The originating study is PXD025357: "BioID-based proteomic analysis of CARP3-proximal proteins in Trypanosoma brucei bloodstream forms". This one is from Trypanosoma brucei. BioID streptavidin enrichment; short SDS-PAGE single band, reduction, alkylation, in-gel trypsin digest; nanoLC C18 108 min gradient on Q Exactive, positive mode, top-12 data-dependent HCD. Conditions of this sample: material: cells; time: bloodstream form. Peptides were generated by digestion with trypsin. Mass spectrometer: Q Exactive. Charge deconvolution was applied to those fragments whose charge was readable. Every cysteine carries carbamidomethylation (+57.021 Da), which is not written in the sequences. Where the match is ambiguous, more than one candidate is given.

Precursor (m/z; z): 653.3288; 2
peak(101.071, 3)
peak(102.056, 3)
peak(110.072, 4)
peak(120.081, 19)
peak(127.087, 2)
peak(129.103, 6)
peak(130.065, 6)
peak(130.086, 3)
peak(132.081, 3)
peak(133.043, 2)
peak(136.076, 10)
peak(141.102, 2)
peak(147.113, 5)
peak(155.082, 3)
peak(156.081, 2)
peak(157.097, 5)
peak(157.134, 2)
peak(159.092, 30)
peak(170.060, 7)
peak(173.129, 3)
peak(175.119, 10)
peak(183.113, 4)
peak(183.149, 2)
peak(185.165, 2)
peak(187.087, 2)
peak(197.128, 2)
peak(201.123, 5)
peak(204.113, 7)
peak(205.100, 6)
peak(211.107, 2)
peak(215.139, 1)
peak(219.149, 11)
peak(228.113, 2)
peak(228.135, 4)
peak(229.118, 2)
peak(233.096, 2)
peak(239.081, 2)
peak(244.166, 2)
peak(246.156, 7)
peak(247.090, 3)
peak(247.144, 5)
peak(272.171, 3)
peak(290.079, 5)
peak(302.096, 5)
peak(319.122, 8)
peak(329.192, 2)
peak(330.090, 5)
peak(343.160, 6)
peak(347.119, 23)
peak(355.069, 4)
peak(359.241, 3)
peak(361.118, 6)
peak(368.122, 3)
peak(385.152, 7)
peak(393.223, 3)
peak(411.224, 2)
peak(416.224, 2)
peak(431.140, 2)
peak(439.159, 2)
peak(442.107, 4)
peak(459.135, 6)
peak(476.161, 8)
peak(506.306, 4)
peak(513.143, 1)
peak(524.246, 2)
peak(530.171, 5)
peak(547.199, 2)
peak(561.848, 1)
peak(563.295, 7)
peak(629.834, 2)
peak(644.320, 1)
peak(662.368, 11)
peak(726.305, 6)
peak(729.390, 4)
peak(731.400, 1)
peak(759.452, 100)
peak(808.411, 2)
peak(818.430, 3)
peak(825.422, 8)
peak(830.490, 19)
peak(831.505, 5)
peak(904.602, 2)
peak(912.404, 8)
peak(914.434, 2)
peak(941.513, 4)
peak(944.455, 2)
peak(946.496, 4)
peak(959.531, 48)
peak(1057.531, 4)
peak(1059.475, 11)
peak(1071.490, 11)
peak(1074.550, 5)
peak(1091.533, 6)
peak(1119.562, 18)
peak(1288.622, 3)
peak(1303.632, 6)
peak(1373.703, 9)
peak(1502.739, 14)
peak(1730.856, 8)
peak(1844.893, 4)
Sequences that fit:
#1 WCEAPGVIFAR (strong)
Precursor mass error: +7.2 ppm; Intensity explained: 51%; Backbone bonds with an ion: 8 of 10; Protein: JAB1/MPN/MOV34 metalloenzyme domain-containing protein (Tb03.30P12.280, Q57ZE3); Residues: 78-88; Organism: Trypanosoma brucei; Measured neutral mass: 1304.643 Da; Residues whose order the peaks leave open: P5-V7
Assigned peaks: y7 (759.452), y9 (959.531), imm. W (159.092), b2 (347.119), imm. F (120.081), y8 (830.490), y10 (1119.562), y1 (175.119), a2 (319.122), b3 (476.161), y2 (246.156), internal CEA (361.118), internal GV-28 (129.103), internal GV (157.097), internal CE (290.079), y4 (506.306), y9-18 (941.513), y3 (393.223), imm. E (102.056), internal PG (155.082), imm. C(cam) (133.043), internal PG-28 (127.087), b4 (547.199), precursor-18^2 (644.320)